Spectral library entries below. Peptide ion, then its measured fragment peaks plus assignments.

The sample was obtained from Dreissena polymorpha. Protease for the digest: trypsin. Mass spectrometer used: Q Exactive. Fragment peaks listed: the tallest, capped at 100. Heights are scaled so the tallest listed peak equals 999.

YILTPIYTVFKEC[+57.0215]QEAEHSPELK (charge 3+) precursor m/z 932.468
199.107 ... 19 <internal-TP>
211.144 ... 141 <internal-PI>
215.139 ... 151 <internal-LT>
227.102 ... 33 <internal-PE>
247.106 ... 33 <internal-YT-H2O>
249.160 ... 999 <a2>
260.197 ... 97 <y2>
265.119 ... 58 <internal-YT>
276.169 ... 51 <internal-FK>
277.154 ... 610 <b2>
294.181 ... 48 <internal-LTP-H2O>
299.135 ... 38
310.212 ... 34 <internal-ILT-H2O>
312.190 ... 49 <internal-LTP>
328.223 ... 40 <internal-ILT>
333.184 ... 38
340.187 ... 33 <internal-PEL>
346.175 ... 37
360.190 ... 33 <internal-IYT-H2O>
374.209 ... 82 <internal-PIY>
378.201 ... 38 <internal-IYT>
390.240 ... 115 <b3>
398.203 ... 53
448.251 ... 20
457.245 ... 113
461.245 ... 53
473.275 ... 41 <b4-H2O>
475.254 ... 98 <internal-TPIY>
486.292 ... 317 <y4>
491.285 ... 84 <b4>
556.316 ... 96
573.325 ... 143 <y5>
582.286 ... 19
598.307 ... 83
657.359 ... 38
660.334 ... 61
676.007 ... 19
710.384 ... 118 <y6>
721.392 ... 32 <internal-PIYTVF>
763.356 ... 65
769.383 ... 45
824.478 ... 29
839.424 ... 54 <y7>
866.401 ... 50 <y14++>
876.426 ... 38
879.407 ... 21
910.456 ... 125 <y8>
915.932 ... 38 <y15++>
916.433 ... 49 <y15++ isotope>
952.519 ... 39
966.455 ... 90 <y16++>
971.366 ... 19
977.469 ... 46
978.513 ... 59
995.497 ... 33
1004.500 ... 68
1005.485 ... 42
1013.007 ... 186
1014.493 ... 43
1021.476 ... 40
1022.464 ... 50 <y9-NH3>
1023.464 ... 73
1039.506 ... 92 <y9>
1047.990 ... 101 <y17++>
1048.495 ... 143 <y17++ isotope>
1080.010 ... 31
1091.549 ... 40
1097.516 ... 19
1104.544 ... 53 <y18++>
1107.037 ... 38
1115.588 ... 41
1131.541 ... 19
1144.068 ... 82 <y19-H2O++>
1153.068 ... 356 <y19++>
1167.557 ... 35 <y10>
1190.592 ... 42
1191.503 ... 67
1194.589 ... 19 <y20-H2O++>
1199.089 ... 62
1203.612 ... 67
1204.084 ... 119 <b20++>
1246.530 ... 52
1251.115 ... 20 <y21-H2O++>
1260.134 ... 113 <y21++>
1262.658 ... 81
1310.559 ... 31 <y11-NH3>
1327.593 ... 112 <y11>
1333.704 ... 91
1438.620 ... 65 <y12-H2O>
1456.640 ... 154 <y12>
1470.742 ... 54
1584.729 ... 108 <y13>
1586.746 ... 60
1595.745 ... 36
1731.800 ... 164 <y14>
1819.829 ... 44
1820.829 ... 65
1830.879 ... 34 <y15>
1931.920 ... 47 <y16>
1933.895 ... 20
Posterior probability: 0.99

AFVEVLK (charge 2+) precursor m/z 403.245
69.071 ... 32
70.066 ... 75
72.081 ... 156 <Imm-V>
84.081 ... 82 <Imm-K-NH3>
86.097 ... 449 <Imm-L/I>
102.056 ... 10 <Imm-E>
110.071 ... 25
120.081 ... 999 <Imm-F>
129.102 ... 145 <y1-H2O>
130.086 ... 88 <y1-NH3>
136.076 ... 33
141.102 ... 12
147.113 ... 196 <y1>
159.092 ... 27
175.119 ... 71
185.165 ... 25 <internal-VL-CO>
191.118 ... 671 <a2>
201.123 ... 63 <internal-VE-CO>
212.884 ... 38
213.160 ... 24 <internal-VL>
219.113 ... 168 <b2>
219.149 ... 79 <internal-FV-CO>
229.118 ... 280 <internal-VE>
233.165 ... 22
242.186 ... 33 <y2-H2O>
247.143 ... 39 <internal-FV>
260.197 ... 225 <y2>
288.204 ... 11
318.181 ... 11 <b3>
328.186 ... 218 <internal-VEV>
333.194 ... 13
335.151 ... 47
359.266 ... 114 <y3>
376.184 ... 39 <internal-FVE>
413.275 ... 11
441.276 ... 20
470.298 ... 48 <y4-H2O>
475.253 ... 26 <internal-FVEV>
488.308 ... 129 <y4>
542.261 ... 11
587.376 ... 270 <y5>
734.448 ... 13 <y6>
Posterior probability: 0.99

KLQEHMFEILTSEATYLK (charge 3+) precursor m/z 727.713
157.097 ... 90
159.092 ... 123
173.128 ... 94
175.119 ... 307
183.149 ... 122
185.165 ... 110
189.087 ... 92
197.129 ... 165
201.123 ... 158
205.097 ... 108
215.139 ... 143
229.118 ... 97
232.111 ... 434
240.097 ... 119
243.134 ... 96
246.156 ... 142
249.123 ... 147
258.108 ... 92
260.106 ... 170
260.197 ... 181 <y2>
277.117 ... 185
316.166 ... 116
317.193 ... 94
318.142 ... 105
318.677 ... 129 <b5++>
357.176 ... 99
361.154 ... 120
371.156 ... 98
384.196 ... 141 <b6++>
389.163 ... 104
423.262 ... 176 <y3>
433.197 ... 101
443.732 ... 160
457.732 ... 232 <b7++>
490.211 ... 112
508.259 ... 189
513.739 ... 147 <b8-NH3++>
522.253 ... 878 <b8++>
524.313 ... 174 <y4>
534.219 ... 93
542.339 ... 99
564.795 ... 127
565.300 ... 128
568.320 ... 117
578.795 ... 308 <b9++>
585.352 ... 261
595.347 ... 205 <y5>
603.813 ... 110
624.249 ... 135
631.326 ... 156
636.348 ... 406 <b5>
637.250 ... 150
648.330 ... 100
696.848 ... 533
699.379 ... 138
710.318 ... 120
714.410 ... 111
718.333 ... 123
718.821 ... 128
719.322 ... 194
724.384 ... 158 <y6>
734.349 ... 99
736.335 ... 143
748.351 ... 129
754.360 ... 122
767.392 ... 264 <b6>
782.425 ... 106
797.877 ... 497
811.421 ... 404 <y7>
819.395 ... 116
820.399 ... 145
846.416 ... 166
855.389 ... 783
865.377 ... 113
868.456 ... 190
894.454 ... 168 <y8-H2O>
895.444 ... 117 <y8-NH3>
911.467 ... 151
911.933 ... 177
912.468 ... 999 <y8>
914.456 ... 194 <b7>
915.425 ... 169
932.462 ... 142
940.443 ... 630
940.960 ... 113
958.454 ... 96
975.469 ... 267
981.541 ... 133
982.529 ... 108
993.441 ... 95
1007.528 ... 109
1013.970 ... 188
1024.557 ... 136
1025.553 ... 474 <y9>
1027.532 ... 115
1043.500 ... 462 <b8>
1045.533 ... 135
1088.546 ... 190
1138.623 ... 128
1156.584 ... 242 <b9>
Posterior probability: 0.99

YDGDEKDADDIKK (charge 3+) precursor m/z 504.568
110.071 ... 223
119.049 ... 94
120.081 ... 72
127.087 ... 74
129.102 ... 999 <y1-H2O>
130.086 ... 213 <y1-NH3>
136.076 ... 989 <Imm-Y>
145.061 ... 15
147.044 ... 25
147.113 ... 270 <y1>
167.055 ... 69
169.133 ... 32
173.056 ... 18
175.119 ... 117
201.124 ... 26
225.098 ... 19
226.119 ... 24
233.091 ... 127
240.134 ... 68
242.187 ... 32
245.077 ... 18
249.125 ... 52
251.102 ... 98 <a2>
257.196 ... 18 <y2-H2O>
275.208 ... 111 <y2>
279.097 ... 72 <b2>
288.082 ... 56 <internal-DGD>
299.063 ... 124
300.063 ... 124
302.096 ... 20 <internal-GDE>
388.289 ... 89 <y3>
400.982 ... 24
405.258 ... 25
408.188 ... 21
416.037 ... 27
417.126 ... 77 <internal-DGDE>
418.994 ... 134
440.271 ... 18
450.257 ... 33
452.187 ... 32
462.229 ... 20
469.166 ... 21
472.269 ... 81
474.203 ... 27
482.204 ... 66
495.786 ... 96
502.225 ... 27
534.329 ... 21
545.221 ... 26
587.298 ... 20
587.803 ... 27
604.360 ... 29
617.300 ... 26 <y11++>
625.294 ... 20
660.243 ... 19
674.815 ... 22 <y12++>
675.310 ... 24
688.351 ... 53
689.381 ... 32 <y6>
786.397 ... 20 <y7-H2O>
804.405 ... 114 <y7>
846.317 ... 25
932.506 ... 19 <y8>
961.335 ... 30
1038.380 ... 19
Posterior probability: 0.99